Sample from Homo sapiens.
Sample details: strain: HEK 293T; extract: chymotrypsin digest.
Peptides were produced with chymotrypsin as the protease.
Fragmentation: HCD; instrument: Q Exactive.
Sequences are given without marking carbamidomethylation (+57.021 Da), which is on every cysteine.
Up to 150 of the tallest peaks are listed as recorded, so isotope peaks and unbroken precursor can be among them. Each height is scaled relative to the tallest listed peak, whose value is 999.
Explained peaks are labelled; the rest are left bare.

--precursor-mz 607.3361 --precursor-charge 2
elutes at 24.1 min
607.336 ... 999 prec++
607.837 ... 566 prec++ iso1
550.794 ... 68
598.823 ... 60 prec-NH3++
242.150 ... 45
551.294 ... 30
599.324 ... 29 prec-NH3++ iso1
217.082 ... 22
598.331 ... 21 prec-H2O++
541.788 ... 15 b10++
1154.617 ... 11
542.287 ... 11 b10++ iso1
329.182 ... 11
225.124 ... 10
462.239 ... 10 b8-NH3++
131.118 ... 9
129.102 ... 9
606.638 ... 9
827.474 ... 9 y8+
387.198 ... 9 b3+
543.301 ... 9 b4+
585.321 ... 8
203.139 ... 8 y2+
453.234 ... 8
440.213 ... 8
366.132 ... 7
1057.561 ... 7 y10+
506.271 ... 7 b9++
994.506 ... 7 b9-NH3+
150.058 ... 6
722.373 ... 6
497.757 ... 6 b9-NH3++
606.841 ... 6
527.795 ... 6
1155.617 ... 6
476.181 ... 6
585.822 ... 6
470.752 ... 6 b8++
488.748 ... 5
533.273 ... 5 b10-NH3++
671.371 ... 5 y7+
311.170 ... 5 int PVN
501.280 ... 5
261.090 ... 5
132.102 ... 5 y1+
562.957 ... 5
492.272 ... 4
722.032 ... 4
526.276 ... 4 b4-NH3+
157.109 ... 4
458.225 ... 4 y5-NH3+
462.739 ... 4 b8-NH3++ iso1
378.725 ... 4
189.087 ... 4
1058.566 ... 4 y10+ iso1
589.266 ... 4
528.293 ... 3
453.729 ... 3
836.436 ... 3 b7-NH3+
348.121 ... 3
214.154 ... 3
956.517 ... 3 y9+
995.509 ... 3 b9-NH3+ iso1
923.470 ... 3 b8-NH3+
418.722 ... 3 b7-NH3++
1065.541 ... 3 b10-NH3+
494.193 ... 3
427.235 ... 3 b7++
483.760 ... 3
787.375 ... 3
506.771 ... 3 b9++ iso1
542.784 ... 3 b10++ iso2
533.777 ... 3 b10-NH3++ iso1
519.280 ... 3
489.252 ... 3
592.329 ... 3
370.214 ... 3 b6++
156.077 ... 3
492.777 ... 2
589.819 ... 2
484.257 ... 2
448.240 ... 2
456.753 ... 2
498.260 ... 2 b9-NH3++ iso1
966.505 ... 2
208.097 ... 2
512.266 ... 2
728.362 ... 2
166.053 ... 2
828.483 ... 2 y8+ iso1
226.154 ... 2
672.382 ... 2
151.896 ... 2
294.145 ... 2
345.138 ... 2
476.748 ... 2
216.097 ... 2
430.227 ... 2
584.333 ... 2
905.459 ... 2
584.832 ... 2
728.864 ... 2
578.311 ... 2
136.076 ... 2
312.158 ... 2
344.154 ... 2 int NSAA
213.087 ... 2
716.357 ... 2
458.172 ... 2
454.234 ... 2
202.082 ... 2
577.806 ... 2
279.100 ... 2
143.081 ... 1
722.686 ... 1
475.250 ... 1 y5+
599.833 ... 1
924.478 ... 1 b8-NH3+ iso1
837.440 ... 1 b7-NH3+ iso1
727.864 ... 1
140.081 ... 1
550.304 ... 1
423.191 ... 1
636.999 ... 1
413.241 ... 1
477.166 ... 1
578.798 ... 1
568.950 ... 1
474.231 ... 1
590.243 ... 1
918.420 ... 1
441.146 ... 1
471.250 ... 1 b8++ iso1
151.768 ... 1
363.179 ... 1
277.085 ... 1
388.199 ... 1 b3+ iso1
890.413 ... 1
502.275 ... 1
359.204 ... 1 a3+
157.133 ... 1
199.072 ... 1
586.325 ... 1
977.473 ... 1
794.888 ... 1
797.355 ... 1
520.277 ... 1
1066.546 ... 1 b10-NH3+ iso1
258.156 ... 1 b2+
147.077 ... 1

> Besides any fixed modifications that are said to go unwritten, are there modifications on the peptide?
No modification to report.

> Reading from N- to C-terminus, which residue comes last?
Leucine or isoleucine (L/I)

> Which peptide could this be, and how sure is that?
RTERPVNSAAL (confident)

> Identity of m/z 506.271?
You are looking at b9++ at m/z 506.271, which corresponds to the first 9 residues (RTERPVNSA), charge 2+.

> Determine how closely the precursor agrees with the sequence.
With a calculated m/z of 607.3360, the error comes to +0.1 ppm.

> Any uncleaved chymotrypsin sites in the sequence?
Missed sites: 0.

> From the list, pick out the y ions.
y1, y2, y5, y7, y8, y9 and y10.